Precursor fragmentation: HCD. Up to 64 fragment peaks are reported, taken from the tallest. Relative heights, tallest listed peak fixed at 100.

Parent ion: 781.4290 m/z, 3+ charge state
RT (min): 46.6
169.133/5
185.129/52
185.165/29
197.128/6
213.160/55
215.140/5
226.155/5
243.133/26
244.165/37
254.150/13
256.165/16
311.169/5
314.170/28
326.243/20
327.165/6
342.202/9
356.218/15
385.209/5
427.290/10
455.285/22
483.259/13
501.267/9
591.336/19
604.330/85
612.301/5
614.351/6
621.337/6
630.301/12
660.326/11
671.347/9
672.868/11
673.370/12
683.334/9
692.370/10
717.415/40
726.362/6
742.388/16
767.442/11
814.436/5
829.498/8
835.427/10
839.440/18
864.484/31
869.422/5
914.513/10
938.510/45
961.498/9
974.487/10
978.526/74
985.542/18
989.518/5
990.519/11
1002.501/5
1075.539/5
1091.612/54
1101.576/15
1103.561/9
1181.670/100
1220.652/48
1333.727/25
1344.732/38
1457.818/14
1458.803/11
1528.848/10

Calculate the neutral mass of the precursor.
2341.265 Da, from (m/z − 1.00728) × 3.

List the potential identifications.
ALEASGTLAALYPVAFSSHLVPK
Confidence: 99%

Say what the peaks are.
185.129 = b2, 226.155 = y2-H2O, 244.165 = y2, 256.165 = internal-LAA, 314.170 = b3, 385.209 = b4, 591.336 = y11^2, 612.301 = b7-H2O, 630.301 = b7, 672.868 = y12^2, 673.370 = y12^2 M+1, 767.442 = y7, 814.436 = b9, 914.513 = y8, 985.542 = y9, 1181.670 = y11, 1344.732 = y12, 1457.818 = y13, 1528.848 = y14

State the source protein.
MMS19 nucleotide excision repair protein homolog (MMS19, Q96T76), residues 506 to 528.

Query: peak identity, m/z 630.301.
At m/z 630.301: b7, corresponding to the first 7 residues (ALEASGT), charge 1+.

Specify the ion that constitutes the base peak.
The peak at m/z 1181.670 comes from y11, that is, the last 11 residues (PVAFSSHLVPK), charge 1+.